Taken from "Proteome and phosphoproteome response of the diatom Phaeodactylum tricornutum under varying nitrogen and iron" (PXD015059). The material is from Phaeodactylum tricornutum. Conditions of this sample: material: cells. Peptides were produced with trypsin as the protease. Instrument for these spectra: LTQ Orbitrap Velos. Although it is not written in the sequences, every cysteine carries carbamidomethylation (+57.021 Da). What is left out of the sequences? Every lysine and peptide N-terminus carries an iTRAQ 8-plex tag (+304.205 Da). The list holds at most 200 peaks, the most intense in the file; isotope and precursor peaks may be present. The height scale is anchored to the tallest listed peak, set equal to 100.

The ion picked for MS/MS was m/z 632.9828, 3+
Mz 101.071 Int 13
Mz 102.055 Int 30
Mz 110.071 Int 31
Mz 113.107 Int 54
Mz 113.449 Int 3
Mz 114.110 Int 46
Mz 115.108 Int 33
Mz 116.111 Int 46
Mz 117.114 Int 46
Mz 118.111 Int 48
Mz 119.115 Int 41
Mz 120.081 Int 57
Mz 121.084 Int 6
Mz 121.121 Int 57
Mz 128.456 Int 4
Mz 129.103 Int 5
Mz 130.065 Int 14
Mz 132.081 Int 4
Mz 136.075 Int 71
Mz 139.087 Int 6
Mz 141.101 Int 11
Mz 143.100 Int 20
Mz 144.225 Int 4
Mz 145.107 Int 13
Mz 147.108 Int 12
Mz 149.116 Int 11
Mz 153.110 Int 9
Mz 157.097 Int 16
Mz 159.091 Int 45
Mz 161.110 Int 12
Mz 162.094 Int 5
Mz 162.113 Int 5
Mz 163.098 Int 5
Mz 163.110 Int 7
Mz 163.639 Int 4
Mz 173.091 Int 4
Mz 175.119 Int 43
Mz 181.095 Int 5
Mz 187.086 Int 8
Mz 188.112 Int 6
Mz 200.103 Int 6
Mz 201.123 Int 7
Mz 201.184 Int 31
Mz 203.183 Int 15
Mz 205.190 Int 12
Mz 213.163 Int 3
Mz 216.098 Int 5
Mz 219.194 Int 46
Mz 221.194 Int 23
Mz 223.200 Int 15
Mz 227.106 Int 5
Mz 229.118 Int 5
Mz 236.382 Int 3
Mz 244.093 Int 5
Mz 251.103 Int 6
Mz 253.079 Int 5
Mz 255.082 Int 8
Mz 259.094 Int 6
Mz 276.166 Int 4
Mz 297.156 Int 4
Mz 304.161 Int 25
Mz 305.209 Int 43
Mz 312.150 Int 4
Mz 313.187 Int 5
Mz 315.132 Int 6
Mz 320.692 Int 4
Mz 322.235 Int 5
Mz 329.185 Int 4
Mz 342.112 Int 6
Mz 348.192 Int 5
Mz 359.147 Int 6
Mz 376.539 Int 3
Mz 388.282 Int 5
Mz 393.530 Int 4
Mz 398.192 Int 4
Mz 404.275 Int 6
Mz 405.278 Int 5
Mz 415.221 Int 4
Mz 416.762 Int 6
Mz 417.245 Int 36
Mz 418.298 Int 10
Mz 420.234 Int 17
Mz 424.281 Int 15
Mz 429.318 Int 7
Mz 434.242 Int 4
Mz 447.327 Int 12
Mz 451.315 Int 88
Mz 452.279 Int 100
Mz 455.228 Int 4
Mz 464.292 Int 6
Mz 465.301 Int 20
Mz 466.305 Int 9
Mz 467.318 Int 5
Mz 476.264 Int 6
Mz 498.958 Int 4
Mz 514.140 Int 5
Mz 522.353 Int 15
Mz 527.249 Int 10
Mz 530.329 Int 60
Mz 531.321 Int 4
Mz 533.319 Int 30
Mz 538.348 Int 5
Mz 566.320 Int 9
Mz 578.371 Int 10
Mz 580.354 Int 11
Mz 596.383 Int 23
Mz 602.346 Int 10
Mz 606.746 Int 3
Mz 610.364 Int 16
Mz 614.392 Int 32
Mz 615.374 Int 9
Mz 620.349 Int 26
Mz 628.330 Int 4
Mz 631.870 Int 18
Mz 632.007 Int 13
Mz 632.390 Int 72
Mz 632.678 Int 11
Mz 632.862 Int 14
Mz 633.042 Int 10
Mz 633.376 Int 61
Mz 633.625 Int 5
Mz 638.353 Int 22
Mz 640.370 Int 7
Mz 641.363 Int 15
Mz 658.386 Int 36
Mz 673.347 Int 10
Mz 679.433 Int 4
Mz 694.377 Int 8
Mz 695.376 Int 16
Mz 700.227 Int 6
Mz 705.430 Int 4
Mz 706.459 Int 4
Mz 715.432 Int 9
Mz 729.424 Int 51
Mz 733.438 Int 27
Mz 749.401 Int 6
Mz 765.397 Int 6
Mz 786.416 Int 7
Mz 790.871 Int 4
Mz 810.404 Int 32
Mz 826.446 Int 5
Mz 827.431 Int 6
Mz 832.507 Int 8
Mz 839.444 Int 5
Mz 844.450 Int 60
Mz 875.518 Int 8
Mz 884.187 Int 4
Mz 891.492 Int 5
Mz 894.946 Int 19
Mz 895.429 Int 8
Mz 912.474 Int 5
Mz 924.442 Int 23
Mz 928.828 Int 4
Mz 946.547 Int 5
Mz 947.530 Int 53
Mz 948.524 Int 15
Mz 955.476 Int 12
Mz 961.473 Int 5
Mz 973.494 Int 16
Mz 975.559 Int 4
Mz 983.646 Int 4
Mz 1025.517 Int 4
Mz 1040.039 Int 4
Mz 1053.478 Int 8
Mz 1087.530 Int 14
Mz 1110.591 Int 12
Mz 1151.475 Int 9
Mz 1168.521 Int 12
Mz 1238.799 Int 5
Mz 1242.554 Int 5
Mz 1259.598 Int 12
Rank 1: FWGDNEDAQLLER [near certain, 99%]
Calculated mass: 1895.9320 Da | Explained intensity: 44% | Bond coverage: 12 of 12 | Observed mass: 1895.927 Da | Order not shown by the fragments: none
Ion assignments: {"101.071": "imm(Q)", "102.055": "imm(E)", "113.107": "reporter ion", "114.110": "reporter ion", "115.108": "reporter ion", "116.111": "reporter ion", "117.114": "reporter ion", "118.111": "reporter ion", "119.115": "reporter ion", "121.121": "reporter ion", "159.091": "imm(W)", "175.119": "y1", "304.161": "y2", "305.209": "intact tag", "313.187": "AQL internal", "320.692": "y5-H2O²⁺", "417.245": "y3", "424.281": "a1", "452.279": "b1", "530.329": "y4", "610.364": "a2", "620.349": "b2-H2O", "638.353": "b2", "640.370": "y5-H2O", "641.363": "y5-NH3", "658.386": "y5", "695.376": "b3", "729.424": "y6", "810.404": "b4", "826.446": "y7-H2O", "827.431": "y7-NH3", "844.450": "y7", "924.442": "b5", "955.476": "y8-H2O", "973.494": "y8", "1053.478": "b6", "1087.530": "y9", "1151.475": "b7-NH3", "1168.521": "b7", "1242.554": "y11-NH3", "1259.598": "y11"}